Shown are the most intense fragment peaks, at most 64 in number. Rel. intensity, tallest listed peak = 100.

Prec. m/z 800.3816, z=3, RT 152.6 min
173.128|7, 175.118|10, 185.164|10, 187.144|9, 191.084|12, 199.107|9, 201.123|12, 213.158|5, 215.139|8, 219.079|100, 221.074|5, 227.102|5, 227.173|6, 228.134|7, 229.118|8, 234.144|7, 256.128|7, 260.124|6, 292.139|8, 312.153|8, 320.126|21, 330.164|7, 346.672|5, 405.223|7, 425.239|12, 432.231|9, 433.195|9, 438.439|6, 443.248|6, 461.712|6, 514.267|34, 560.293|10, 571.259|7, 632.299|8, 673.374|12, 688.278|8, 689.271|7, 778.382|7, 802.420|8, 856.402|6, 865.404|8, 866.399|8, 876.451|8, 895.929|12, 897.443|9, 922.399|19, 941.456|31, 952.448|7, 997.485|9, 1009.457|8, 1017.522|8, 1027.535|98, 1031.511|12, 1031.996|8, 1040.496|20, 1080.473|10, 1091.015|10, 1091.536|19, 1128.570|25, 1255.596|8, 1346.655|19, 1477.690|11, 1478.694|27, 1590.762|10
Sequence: M[+15.9949]ATPTPGHIMSMTPEQLQAWR
Confidence in the match: 99%
Mods: oxidation on M1 | Calculated monoisotopic mass: 2398.1232 Da | Order not fixed by the main ion series: M1-A2, P4-T5, P6-H8, S11-M12, P14-Q16, A19-W20
Assignments:
175.118: y(1)
191.084: a(2)
199.107: internal-TP
219.079: b(2)
227.102: internal-PE
256.128: b(3)-CH4SO
292.139: internal-PGH
320.126: b(3)
405.223: internal-PGHI
432.231: y(3)
514.267: y(8)++
560.293: y(4)
673.374: y(5)
941.456: y(16)++
1027.535: y(8)
1031.511: y(18)-H2O++
1031.996: y(18)-NH3++
1040.496: y(18)++
1091.015: y(19)++
1128.570: y(9)
1346.655: y(11)
1477.690: y(12)
1590.762: y(13)

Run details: Taxonomy: Homo sapiens. Conditions of this sample: strain: K562; treatment: none (nuclear proteome); extract: nuclear extract, FASP digest; method: label-free, SAX fractionation; fraction: SAX pH 6. Precursors were fragmented using HCD.